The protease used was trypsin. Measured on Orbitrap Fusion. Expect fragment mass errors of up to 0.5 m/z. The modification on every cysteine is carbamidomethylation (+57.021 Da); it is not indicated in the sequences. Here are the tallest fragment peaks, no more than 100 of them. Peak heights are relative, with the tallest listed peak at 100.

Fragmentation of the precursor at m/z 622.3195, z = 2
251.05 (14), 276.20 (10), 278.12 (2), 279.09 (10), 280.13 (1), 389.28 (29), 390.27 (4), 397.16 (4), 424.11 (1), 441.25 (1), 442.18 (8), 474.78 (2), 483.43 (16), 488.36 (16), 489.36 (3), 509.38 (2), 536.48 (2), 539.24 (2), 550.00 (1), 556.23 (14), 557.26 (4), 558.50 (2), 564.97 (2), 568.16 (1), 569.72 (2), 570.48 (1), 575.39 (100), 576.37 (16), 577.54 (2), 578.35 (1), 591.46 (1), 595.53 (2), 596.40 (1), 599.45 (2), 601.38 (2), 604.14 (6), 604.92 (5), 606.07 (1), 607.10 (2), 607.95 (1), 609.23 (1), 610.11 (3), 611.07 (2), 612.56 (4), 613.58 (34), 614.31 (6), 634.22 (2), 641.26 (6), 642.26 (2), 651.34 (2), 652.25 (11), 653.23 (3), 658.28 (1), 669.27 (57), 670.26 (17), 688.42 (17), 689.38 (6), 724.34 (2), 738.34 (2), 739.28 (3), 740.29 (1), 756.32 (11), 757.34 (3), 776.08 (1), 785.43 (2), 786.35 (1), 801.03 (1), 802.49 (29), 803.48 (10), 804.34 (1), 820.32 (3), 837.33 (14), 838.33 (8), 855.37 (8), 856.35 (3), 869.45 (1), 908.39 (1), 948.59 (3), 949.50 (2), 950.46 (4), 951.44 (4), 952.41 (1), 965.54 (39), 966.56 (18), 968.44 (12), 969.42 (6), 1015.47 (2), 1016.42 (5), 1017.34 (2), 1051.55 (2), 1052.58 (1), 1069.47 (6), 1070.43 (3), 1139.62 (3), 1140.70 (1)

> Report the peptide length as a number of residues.
Its length is 10 residues.

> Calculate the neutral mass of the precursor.
1242.624 Da, which is the difference m/z − 1.00728 multiplied by 2.

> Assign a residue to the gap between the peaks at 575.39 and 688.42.
Peak-to-peak difference 113.03; matches leucine or isoleucine (L/I), residue mass 113.08.

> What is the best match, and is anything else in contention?
1. DYYNISVLTR - very high

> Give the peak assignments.
251.05,a2
276.20,y2
279.09,b2
389.28,y3
390.27,y3 13C
442.18,b3
483.43,y8^2
488.36,y4
489.36,y4 13C
556.23,b4
575.39,y5
576.37,y5 13C
613.58,precursor-18^2
641.26,a5
651.34,b5-18
652.25,b5-17
653.23,b5-17 13C
669.27,b5
670.26,b5 13C
688.42,y6
689.38,y6 13C
738.34,b6-18
739.28,b6-17
740.29,b6-17 13C
756.32,b6
757.34,b6 13C
802.49,y7
803.48,y7 13C
837.33,b7-18
855.37,b7
856.35,b7 13C
948.59,y8-17
949.50,y8-17 13C
950.46,b8-18
951.44,b8-17
952.41,b8-17 13C
965.54,y8
966.56,y8 13C
968.44,b8
969.42,b8 13C
1051.55,b9-18
1069.47,b9
1070.43,b9 13C

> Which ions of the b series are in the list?
b2, b3, b4, b5, b6, b7, b8 and b9.

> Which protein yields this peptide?
23 kDa subunit of oxygen evolving system of photosystem II (KP509_04G078400, A0A8T2UUK2), residues 210 to 219.